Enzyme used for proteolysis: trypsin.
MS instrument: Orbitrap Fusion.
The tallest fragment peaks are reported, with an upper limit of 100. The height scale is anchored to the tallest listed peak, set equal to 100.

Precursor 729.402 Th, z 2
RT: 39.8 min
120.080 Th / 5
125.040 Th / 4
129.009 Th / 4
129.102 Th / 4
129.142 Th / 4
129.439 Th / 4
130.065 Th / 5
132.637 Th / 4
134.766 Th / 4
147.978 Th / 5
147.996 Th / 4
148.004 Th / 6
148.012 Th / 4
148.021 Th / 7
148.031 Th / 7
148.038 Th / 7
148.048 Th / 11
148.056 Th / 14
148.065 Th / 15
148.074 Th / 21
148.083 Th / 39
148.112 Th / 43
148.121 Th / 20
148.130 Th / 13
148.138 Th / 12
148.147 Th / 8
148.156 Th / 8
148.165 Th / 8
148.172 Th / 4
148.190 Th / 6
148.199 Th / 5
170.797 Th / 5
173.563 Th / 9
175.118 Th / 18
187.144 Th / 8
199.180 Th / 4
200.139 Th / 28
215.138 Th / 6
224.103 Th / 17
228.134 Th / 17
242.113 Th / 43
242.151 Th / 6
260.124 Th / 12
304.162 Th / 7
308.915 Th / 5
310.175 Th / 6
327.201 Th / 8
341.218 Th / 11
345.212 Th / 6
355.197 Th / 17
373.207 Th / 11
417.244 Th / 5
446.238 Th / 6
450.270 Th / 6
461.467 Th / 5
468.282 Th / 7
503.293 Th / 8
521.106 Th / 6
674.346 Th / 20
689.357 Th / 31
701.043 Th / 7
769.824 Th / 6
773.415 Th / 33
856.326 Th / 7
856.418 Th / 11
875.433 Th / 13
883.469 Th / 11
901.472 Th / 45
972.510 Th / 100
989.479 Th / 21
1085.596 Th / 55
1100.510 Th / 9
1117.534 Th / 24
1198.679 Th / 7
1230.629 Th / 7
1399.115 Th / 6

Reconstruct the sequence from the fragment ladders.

The precursor has m/z 729.402 and charge 2+, which gives a neutral mass of 1456.789 Da.

Starting from water plus a proton (19.018), the y series reads from the C-terminus:
y1 175.118: +156.100 = R
y2 304.162: +129.044 = E
y3 417.244: +113.082 = L/I
y5 674.346: +257.102 = a gap, perhaps A + W, or C(+57.02) + P, or E + Q
y6 773.415: +99.069 = V
y7 901.472: +128.057 = Q
y8 972.510: +71.038 = A
y9 1085.596: +113.086 = L/I
y10 1198.679: +113.083 = L/I
How far from the last y ion to MH+? 259.12 = a gap, perhaps C(+57.02) + V, or K + M, or M + Q

b ions, from the N-terminus, starting at a proton (1.007):
b? 260.124: +259.117 = a gap, perhaps C(+57.02) + V, or K + M, or M + Q
b? 373.207: +113.083 = L/I

What the steps support is [gap 259.117]LLAQV[gap 257.102]LER; they leave the rest open. Mass does not tell L from I, so L stands for either.

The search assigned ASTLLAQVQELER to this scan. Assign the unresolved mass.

- AST: calculated 259.117, observed 259.117
- QE: calculated 257.101, observed 257.102
Whole peptide: calculated 1456.789 Da, measured 1456.789.

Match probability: 99%
What each peak is: 175.12 [y1] | 242.11 [b3-18] | 260.12 [b3] | 304.16 [y2] | 345.21 [a4] | 355.20 [b4-18] | 373.21 [b4] | 417.24 [y3] | 468.28 [b5-18] | 674.35 [y5] | 773.42 [y6] | 883.47 [y7-18] | 901.47 [y7] | 972.51 [y8] | 1085.60 [y9] | 1198.68 [y10]